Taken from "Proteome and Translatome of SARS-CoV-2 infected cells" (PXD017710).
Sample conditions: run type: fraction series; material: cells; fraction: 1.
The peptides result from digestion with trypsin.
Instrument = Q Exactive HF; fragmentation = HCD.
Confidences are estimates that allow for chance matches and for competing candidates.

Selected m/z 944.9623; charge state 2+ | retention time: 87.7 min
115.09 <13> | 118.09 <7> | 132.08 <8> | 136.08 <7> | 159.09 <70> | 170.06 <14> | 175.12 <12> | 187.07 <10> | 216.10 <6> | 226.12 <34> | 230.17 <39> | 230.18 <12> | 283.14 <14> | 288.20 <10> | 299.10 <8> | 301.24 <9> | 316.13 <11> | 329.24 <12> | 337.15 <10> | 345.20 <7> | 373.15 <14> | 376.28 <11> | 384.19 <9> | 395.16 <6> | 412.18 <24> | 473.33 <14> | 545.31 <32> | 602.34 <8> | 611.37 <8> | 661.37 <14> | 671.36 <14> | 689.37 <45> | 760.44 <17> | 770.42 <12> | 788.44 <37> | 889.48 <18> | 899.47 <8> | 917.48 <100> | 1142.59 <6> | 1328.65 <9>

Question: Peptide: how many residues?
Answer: Number of residues: 16.

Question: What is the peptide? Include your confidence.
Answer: [TMT6plex]-VTN[Deamidated]GSVEPQGEWEGAV
Match confidence: very high, 98%

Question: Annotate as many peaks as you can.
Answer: 118.09 y1 | 329.24 b1 | 545.31 b3 | 602.34 b4 | 689.37 b5 | 788.44 b6 | 917.48 b7 | 1142.59 b9 | 1328.65 b11 | 671.36 b5-H2O | 770.42 b6-H2O | 899.47 b7-H2O | 301.24 a1 | 661.37 a5 | 760.44 a6 | 889.48 a7 | 187.07 GE internal | 226.12 PQ internal | 283.14 PQG internal | 316.13 EW internal | 373.15 GEW internal | 412.18 EPQG internal | 159.09 immonium W | 230.17 whole tag

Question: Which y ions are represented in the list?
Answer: y1.